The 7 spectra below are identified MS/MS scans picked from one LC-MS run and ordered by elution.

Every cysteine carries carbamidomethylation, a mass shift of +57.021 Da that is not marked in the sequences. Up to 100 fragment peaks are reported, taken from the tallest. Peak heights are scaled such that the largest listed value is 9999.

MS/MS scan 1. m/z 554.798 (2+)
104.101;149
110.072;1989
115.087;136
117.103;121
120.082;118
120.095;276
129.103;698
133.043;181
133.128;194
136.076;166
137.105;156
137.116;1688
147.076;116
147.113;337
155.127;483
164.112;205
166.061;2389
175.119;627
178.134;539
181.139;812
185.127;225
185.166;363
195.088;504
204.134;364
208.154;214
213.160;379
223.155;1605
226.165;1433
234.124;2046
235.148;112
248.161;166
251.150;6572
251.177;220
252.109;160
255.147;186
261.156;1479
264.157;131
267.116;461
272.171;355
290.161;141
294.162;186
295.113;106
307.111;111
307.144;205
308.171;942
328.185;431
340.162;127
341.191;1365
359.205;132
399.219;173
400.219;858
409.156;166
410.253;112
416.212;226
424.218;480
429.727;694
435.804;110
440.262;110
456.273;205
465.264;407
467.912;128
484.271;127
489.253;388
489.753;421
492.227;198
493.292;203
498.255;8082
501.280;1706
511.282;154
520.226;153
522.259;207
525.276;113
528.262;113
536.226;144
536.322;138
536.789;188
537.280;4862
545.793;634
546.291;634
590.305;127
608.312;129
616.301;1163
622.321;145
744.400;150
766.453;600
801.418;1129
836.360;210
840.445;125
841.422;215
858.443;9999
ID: LHGGKDAASPR [near certain]
Taxon: Homo sapiens
Peak assignments: 858.44 [y9]; 498.26 [y10 2+]; 251.15 [b2]; 110.07 [H immonium]; 501.28 [y5]; 223.16 [a2]; 341.19 [y3-H2O]; 616.30 [y6]; 801.42 [y8]; 308.17 [b3]; 429.73 [y9 2+]; 546.29 [precursor-NH3 2+]; 545.79 [precursor-H2O 2+]; 175.12 [y1]; 195.09 [internal HG]; 489.75 [y10-H2O 2+ M+1]; 489.25 [y10-H2O 2+]; 272.17 [y2]; 841.42 [y9-NH3]; 493.29 [b5]; 255.15 [y2-NH3]; 252.11 [internal HGG]; 744.40 [y7]; 290.16 [b3-H2O]; 359.21 [y3]; 608.31 [b6]; 590.31 [b6-H2O]; 840.45 [y9-H2O]

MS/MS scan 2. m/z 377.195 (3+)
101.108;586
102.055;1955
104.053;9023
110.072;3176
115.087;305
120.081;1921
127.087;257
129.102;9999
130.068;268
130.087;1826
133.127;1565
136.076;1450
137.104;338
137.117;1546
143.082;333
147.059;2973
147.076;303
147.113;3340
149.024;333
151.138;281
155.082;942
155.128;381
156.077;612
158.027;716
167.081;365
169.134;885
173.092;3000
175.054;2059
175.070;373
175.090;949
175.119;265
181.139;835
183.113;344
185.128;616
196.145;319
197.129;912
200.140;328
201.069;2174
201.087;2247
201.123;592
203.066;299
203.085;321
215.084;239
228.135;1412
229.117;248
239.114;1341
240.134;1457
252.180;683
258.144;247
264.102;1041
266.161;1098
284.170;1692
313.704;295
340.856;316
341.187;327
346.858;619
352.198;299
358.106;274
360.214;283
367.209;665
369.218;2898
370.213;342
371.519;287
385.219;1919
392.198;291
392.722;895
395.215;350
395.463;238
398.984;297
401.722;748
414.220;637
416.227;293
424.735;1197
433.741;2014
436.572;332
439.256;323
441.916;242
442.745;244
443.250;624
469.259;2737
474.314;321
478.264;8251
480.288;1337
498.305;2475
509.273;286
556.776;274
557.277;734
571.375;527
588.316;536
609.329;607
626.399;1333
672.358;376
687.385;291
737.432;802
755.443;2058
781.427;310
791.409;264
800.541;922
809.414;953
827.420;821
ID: (+43.01)-MAEEKLTHK [near certain]
Taxon: Homo sapiens
Peak assignments: 129.10 [y1-H2O]; 104.05 [M immonium]; 478.26 [y8 2+]; 147.11 [y1]; 110.07 [H immonium]; 173.09 [internal AE-CO]; 147.06 [a1]; 369.22 [y6-H2O 2+]; 469.26 [y8-H2O 2+]; 498.31 [y4]; 201.09 [internal AE]; 175.05 [b1]; 755.44 [y6]; 433.74 [y7-H2O 2+]; 102.06 [E immonium]; 385.22 [y3]; 130.09 [y1-NH3]; 284.17 [y2]; 240.13 [internal EK-H2O]; 239.11 [internal TH]; 480.29 [y4-H2O]; 626.40 [y5]; 266.16 [y2-H2O]; 737.43 [y6-H2O]; 367.21 [y3-H2O]; 101.11 [K immonium]; 352.20 [internal LTH]; 313.70 [y5 2+]; 371.52 [precursor-NH3 3+]; 258.14 [internal EK]; 442.75 [y7 2+]

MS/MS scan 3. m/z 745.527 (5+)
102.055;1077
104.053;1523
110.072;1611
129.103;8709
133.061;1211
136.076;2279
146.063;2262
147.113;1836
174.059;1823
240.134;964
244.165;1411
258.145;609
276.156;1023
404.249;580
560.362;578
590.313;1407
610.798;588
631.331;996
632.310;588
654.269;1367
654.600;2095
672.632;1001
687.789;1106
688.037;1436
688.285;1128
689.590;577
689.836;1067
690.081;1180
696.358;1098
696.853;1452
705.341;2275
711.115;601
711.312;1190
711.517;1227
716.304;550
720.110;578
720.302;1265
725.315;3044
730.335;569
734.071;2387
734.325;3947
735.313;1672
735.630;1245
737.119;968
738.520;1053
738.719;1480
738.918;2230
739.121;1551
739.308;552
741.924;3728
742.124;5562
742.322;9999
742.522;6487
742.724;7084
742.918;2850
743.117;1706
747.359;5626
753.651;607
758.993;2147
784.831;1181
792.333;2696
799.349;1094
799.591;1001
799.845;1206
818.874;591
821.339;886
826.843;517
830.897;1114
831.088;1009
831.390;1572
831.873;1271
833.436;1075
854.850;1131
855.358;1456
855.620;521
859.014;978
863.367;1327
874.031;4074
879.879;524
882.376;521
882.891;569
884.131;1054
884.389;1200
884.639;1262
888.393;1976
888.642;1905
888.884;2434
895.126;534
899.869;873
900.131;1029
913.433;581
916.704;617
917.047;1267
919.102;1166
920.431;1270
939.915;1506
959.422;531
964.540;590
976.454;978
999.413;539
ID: (+42.01)-MNNKFDALKDDDSGDHDQNEENSTQKDGEKEK [near certain]
Taxon: Homo sapiens
Peak assignments: 742.32 [precursor-NH3 5+ M+1]; 129.10 [y1-H2O]; 742.72 [precursor-NH3 5+ M+3]; 742.52 [precursor-NH3 5+ M+2]; 742.12 [precursor-NH3 5+]; 874.03 [y23 3+]; 741.92 [precursor-H2O 5+]; 725.32 [b12 2+]; 792.33 [b6]; 705.34 [y6]; 146.06 [a1]; 758.99 [y20 3+]; 654.60 [b17 3+ M+1]; 147.11 [y1]; 174.06 [b1]; 110.07 [H immonium]; 104.05 [M immonium]; 939.92 [y16 2+]; 855.36 [b15 2+ M+1]; 590.31 [y5]; 654.27 [b17 3+]; 863.37 [b7]; 854.85 [b15 2+]; 102.06 [E immonium]; 833.44 [y7]; 276.16 [y2]; 672.63 [y17 3+]; 859.01 [b22 3+]; 976.45 [b8]; 258.15 [y2-H2O]; 632.31 [y11 2+]; 404.25 [y3]; 716.30 [b12-H2O 2+]; 959.42 [b8-NH3]

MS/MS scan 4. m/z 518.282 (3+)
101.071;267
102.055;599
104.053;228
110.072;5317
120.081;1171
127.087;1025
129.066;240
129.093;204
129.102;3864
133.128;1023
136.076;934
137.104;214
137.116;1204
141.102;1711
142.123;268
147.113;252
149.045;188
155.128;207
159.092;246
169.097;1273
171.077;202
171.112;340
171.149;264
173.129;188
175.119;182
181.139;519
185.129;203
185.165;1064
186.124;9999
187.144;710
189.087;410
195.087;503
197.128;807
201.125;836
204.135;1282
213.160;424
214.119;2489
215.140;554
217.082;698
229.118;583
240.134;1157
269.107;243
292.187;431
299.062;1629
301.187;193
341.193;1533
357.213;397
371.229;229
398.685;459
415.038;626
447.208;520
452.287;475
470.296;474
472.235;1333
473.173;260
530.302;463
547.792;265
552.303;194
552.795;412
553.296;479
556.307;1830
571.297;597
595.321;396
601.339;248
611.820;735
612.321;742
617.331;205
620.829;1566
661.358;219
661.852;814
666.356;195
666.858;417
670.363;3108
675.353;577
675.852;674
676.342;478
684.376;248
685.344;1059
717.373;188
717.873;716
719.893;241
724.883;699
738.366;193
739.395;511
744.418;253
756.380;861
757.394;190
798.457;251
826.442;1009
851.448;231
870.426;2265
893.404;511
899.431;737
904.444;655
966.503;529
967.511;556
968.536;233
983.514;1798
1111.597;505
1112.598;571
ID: NVVEKLNANVMHGK [near certain]
Taxon: Homo sapiens
Peak assignments: 186.12 [a2]; 110.07 [H immonium]; 129.10 [y1-H2O]; 670.36 [y12 2+]; 214.12 [b2]; 870.43 [y8]; 556.31 [y10 2+]; 983.51 [y9]; 620.83 [y11 2+]; 341.19 [y3]; 472.24 [y4]; 204.14 [y2]; 685.34 [y6]; 756.38 [y7]; 201.13 [internal VE-CO]; 661.85 [y12-NH3 2+]; 612.32 [y11-NH3 2+]; 611.82 [y11-H2O 2+]; 675.85 [b12 2+ M+1]; 102.06 [E immonium]; 571.30 [y5]; 229.12 [internal VE]; 675.35 [b12 2+]; 1112.60 [y10 M+1]; 1111.60 [y10]; 195.09 [internal HG]; 553.30 [b5-NH3]; 470.30 [internal VEKL]; 357.21 [internal VEK]; 547.79 [y10-NH3 2+]; 147.11 [y1]; 269.11 [internal MH]; 719.89 [y13 2+]; 851.45 [b8-NH3]; 371.23 [internal EKL]; 104.05 [M immonium]; 661.36 [y12-H2O 2+]; 666.36 [b12-H2O 2+]; 552.30 [b5-H2O]

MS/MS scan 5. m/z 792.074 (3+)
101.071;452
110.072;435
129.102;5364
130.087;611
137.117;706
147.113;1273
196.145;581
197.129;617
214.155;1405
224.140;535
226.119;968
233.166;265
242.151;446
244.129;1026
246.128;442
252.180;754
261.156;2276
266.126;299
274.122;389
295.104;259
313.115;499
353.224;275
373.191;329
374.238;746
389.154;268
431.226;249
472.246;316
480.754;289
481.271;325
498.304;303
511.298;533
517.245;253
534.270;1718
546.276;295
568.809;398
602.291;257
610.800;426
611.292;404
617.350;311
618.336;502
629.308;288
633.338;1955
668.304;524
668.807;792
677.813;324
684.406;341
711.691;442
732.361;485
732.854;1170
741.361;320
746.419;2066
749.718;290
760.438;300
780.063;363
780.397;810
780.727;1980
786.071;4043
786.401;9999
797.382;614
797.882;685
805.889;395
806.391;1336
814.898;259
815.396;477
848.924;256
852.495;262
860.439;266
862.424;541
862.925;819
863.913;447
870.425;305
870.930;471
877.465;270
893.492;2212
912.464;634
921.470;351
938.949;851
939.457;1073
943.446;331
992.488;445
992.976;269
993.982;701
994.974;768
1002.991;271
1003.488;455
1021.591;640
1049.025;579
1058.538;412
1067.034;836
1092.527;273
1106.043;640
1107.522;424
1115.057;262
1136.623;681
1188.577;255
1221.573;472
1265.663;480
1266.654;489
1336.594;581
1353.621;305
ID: QLKQHQNTMEDKFIVCLNK [near certain]
Taxon: Homo sapiens
Peak assignments: 786.40 [precursor-NH3 3+]; 129.10 [y1-H2O]; 786.07 [precursor-H2O 3+]; 261.16 [y2]; 893.49 [y7]; 746.42 [y6]; 633.34 [y5]; 534.27 [y4]; 214.16 [a2]; 806.39 [y13 2+]; 147.11 [y1]; 732.85 [b12-NH3 2+]; 939.46 [y15 2+ M+1]; 244.13 [y2-NH3]; 938.95 [y15 2+]; 1067.03 [y17 2+]; 862.93 [b14-NH3 2+]; 668.81 [b11-NH3 2+]; 374.24 [y3]; 993.98 [y16-H2O 2+]; 797.88 [y13-NH3 2+]; 1136.62 [y9]; 1021.59 [y8]; 1106.04 [b18-NH3 2+]; 912.46 [b15-NH3 2+]; 797.38 [y13-H2O 2+]; 130.09 [y1-NH3]; 1336.59 [b11-NH3]; 1049.03 [b17-NH3 2+]; 862.42 [b14-H2O 2+]; 224.14 [b2-H2O]; 511.30 [y8 2+]; 668.30 [b11-H2O 2+]; 618.34 [b5-NH3]; 732.36 [b12-H2O 2+]; 1265.66 [y10]; 815.40 [b13 2+ M+1]; 1221.57 [b10-NH3]; 870.93 [y14 2+ M+1]; 1003.49 [y16 2+ M+1]; 101.07 [a1]; 242.15 [b2]; 992.49 [b16-NH3 2+]; 711.69 [y17 3+]; 246.13 [internal CL-CO]; 110.07 [H immonium]; 610.80 [b10-H2O 2+]; 611.29 [b10-NH3 2+]; 568.81 [y9 2+]; 805.89 [b13-H2O 2+]; 274.12 [internal CL]; 373.19 [internal IVC]; 481.27 [b4-NH3]; 741.36 [b12 2+]; 617.35 [b5-H2O]; 870.43 [y14 2+]; 1353.62 [b11]; 498.30 [b4]; 266.13 [internal QH]; 546.28 [b9-H2O 2+]; 480.75 [b8-H2O 2+]; 353.22 [b3-NH3]; 1092.53 [b9-NH3]; 1002.99 [y16 2+]; 877.47 [b7]; 860.44 [b7-NH3]; 1115.06 [y18-NH3 2+]; 814.90 [b13 2+]; 517.25 [y4-NH3]

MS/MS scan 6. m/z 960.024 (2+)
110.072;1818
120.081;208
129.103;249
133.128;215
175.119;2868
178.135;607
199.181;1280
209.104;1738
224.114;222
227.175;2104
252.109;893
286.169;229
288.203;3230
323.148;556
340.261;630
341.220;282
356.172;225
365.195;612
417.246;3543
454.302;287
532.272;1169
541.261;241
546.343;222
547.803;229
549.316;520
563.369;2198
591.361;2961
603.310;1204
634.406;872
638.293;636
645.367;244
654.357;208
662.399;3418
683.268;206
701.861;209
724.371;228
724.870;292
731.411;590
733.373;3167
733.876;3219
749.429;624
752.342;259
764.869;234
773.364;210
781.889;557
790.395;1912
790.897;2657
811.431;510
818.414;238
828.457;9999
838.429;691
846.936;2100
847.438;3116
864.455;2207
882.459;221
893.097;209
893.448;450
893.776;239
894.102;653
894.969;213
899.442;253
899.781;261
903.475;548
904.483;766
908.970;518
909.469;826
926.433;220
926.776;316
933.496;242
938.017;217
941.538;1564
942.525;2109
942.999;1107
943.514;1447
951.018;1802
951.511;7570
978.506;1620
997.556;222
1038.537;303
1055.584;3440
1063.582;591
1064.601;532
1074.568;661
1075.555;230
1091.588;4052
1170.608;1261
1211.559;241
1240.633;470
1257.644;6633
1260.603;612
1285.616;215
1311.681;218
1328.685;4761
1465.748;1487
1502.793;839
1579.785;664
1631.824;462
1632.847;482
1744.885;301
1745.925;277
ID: LLLNHASDNIPKADEIR [near certain]
Taxon: Homo sapiens
Peak assignments: 828.46 [y7]; 951.51 [precursor-NH3 2+]; 1257.64 [y11]; 1328.69 [y12]; 1091.59 [b10]; 417.25 [y3]; 1055.58 [y9]; 662.40 [b6]; 288.20 [y2]; 733.88 [y13 2+ M+1]; 733.37 [y13 2+]; 847.44 [b8-NH3]; 591.36 [b5]; 175.12 [y1]; 790.90 [y14 2+ M+1]; 864.46 [b8]; 563.37 [a5]; 227.18 [b2]; 846.94 [y15 2+]; 790.40 [y14 2+]; 110.07 [H immonium]; 951.02 [precursor-H2O 2+]; 209.10 [internal HA]; 978.51 [b9]; 941.54 [y8]; 1465.75 [y13]; 199.18 [a2]; 1170.61 [y10]; 603.31 [y5]; 532.27 [y4]; 252.11 [internal NH]; 634.41 [a6]; 1502.79 [b14]; 838.43 [y15-NH3 2+]; 1579.79 [y14]; 1074.57 [b10-NH3]; 340.26 [b3]; 749.43 [b7]; 365.20 [internal LNH]; 1063.58 [a10]; 731.41 [y6]; 781.89 [y14-NH3 2+]; 323.15 [internal NHA]; 903.48 [y16 2+]; 811.43 [y7-NH3]; 1631.82 [b15]; 724.87 [y13-H2O 2+ M+1]; 454.30 [b4]; 341.22 [internal LLN]; 645.37 [b6-NH3]; 541.26 [internal PKADE]; 724.37 [y13-H2O 2+]; 224.11 [internal NH-CO]; 894.97 [y16-NH3 2+]

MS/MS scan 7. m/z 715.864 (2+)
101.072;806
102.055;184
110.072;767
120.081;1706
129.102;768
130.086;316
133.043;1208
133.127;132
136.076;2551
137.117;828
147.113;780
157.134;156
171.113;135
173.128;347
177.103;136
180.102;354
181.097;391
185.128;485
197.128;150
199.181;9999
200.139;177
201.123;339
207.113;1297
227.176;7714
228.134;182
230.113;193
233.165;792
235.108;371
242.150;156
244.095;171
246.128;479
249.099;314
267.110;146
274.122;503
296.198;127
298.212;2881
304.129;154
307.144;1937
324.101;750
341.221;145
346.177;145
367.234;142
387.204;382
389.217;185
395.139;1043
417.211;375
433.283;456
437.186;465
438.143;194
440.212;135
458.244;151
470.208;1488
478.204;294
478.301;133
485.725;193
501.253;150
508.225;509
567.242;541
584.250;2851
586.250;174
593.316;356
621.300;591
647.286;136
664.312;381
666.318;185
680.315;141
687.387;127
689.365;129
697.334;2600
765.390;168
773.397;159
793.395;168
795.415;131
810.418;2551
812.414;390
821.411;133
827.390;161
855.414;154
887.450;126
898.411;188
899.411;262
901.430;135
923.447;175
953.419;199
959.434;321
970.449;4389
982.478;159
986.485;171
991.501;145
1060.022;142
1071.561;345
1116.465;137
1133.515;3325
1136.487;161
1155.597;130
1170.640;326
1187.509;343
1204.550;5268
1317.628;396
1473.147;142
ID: LLAYCLLNYCK [near certain]
Taxon: Homo sapiens
Peak assignments: 199.18 [a2]; 227.18 [b2]; 1204.55 [y9]; 970.45 [y7]; 1133.52 [y8]; 298.21 [b3]; 584.25 [y4]; 697.33 [y5]; 136.08 [Y immonium]; 810.42 [y6]; 307.14 [y2]; 470.21 [y3]; 207.11 [internal AY-CO]; 133.04 [C(cam) immonium]; 395.14 [internal AYC]; 147.11 [y1]; 129.10 [y1-H2O]; 324.10 [internal YC]; 508.23 [internal LAYC]; 274.12 [internal CL]; 185.13 [internal LA]; 246.13 [internal CL-CO]; 437.19 [internal YCL]; 1317.63 [y10]; 387.20 [internal CLL]; 235.11 [internal AY]; 130.09 [y1-NH3]; 953.42 [y7-NH3]; 438.14 [internal NYC]; 485.73 [y7 2+]; 228.13 [internal LN]; 200.14 [internal LN-CO]; 793.40 [y6-NH3]; 157.13 [internal LA-CO]; 341.22 [internal LLN]

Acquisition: The sample material stems from Homo sapiens. Sample details: extract: whole proteome; method: triplex SILAC (light/medium/heavy), basic reversed-phase fractionation, Q Exactive; silac mix: light DMSO, medium lenalidomide 1 uM, heavy lenalidomide 10 uM; fraction: 09. Proteins were digested with trypsin. Dissociation method: HCD.